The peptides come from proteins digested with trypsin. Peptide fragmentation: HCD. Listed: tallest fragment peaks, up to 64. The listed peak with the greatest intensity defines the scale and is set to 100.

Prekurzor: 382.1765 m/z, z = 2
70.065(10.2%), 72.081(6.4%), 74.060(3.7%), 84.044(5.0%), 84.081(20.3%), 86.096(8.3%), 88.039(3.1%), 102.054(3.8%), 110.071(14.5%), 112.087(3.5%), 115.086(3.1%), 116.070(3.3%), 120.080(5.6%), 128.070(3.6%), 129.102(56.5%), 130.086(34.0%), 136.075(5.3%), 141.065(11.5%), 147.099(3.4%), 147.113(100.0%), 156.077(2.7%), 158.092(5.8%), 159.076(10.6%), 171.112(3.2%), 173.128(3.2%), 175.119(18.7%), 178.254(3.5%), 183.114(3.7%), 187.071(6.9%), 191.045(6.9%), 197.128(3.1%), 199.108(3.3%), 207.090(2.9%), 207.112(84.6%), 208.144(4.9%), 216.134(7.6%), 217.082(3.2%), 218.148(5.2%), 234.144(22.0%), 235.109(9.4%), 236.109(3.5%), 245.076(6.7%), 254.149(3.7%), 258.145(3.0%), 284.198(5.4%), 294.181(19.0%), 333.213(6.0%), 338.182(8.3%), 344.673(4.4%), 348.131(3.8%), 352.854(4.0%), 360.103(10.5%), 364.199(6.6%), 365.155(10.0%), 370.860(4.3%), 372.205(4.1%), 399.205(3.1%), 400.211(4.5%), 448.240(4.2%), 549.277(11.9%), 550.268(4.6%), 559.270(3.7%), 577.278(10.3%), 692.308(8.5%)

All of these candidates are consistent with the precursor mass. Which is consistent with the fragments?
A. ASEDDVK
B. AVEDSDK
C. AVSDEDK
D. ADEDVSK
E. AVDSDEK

D fits best.

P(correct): 0.99
Matched peaks: 147.11: y1, 234.14: y2, 333.21: y3, 448.24: y4, 577.28: y5, 692.31: y6, 187.07: b2, 129.10: y1-H2O, 130.09: y1-NH3, 216.13: y2-H2O, 559.27: y5-H2O, 159.08: a2, 360.10: int. DED, 72.08: imm(V), 84.04: imm(E-H2O), 84.08: imm(K-NH3), 88.04: imm(D), 102.05: imm(E)